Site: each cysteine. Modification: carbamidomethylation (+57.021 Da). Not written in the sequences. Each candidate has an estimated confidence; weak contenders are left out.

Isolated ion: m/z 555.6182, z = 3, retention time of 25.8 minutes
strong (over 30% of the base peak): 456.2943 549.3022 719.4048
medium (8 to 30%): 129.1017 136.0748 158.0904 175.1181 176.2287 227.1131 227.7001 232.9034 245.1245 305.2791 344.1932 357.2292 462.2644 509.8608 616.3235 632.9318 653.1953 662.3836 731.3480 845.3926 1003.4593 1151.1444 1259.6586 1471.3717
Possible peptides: {"SRIVCDNTGISTVSR": "99%"}
PTMs: only the fixed ones
Calculated monoisotopic mass: 1663.8312 Da
Precursor mass error: +1.0 ppm
Share of listed intensity explained: 72%
Neutral mass: 1663.833 Da
Termini: one end was not made by the enzyme
Labelled peaks: 158.09 (y1-NH3) | 175.12 (y1) | 227.11 (b2-NH3) | 245.12 (y2-NH3) | 344.19 (y3-NH3) | 357.23 (b3) | 456.29 (b4) | 462.26 (y4) | 549.30 (y5) | 616.32 (b5) | 662.38 (y6) | 719.40 (y7) | 731.35 (b6) | 845.39 (b7) | 1003.46 (b9)

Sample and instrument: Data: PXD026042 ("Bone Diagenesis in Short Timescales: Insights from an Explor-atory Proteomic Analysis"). Sample organism: Rattus rattus. Sample details: material: limb bone; extract: acid-insoluble guanidine hydrochloride extract. The enzyme used for digestion was trypsin. Instrument used: Q Exactive HF.